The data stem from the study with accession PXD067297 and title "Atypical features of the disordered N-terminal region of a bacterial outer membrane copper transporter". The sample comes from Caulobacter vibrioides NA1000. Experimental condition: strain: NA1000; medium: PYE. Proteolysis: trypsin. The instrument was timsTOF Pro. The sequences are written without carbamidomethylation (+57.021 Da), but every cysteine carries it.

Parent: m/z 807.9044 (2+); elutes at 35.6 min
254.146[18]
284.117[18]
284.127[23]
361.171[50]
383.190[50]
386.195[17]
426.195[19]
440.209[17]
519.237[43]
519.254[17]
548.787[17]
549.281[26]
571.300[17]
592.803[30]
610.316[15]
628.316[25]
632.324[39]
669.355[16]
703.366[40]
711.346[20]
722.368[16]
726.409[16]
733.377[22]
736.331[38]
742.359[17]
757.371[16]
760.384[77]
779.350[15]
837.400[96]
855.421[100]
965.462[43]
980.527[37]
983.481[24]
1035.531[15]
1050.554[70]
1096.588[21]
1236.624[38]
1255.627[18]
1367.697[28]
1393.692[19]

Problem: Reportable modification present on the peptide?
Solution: None to report.

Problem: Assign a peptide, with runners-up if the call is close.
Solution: DAPVGTNTVGAISAIND (99%)

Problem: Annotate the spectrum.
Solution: b9 = 855.421, b9-H2O = 837.400, y8 = 760.384, y3 = 361.171, b4 = 383.190, y5 = 519.237, b11-H2O = 965.462, y7 = 703.366, y6 = 632.324, b14-H2O = 1236.624, b15 = 1367.697, b11 = 983.481, b3 = 284.127, b5 = 440.209, y8-H2O = 742.359

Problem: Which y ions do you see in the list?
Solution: y3, y5, y6, y7 and y8.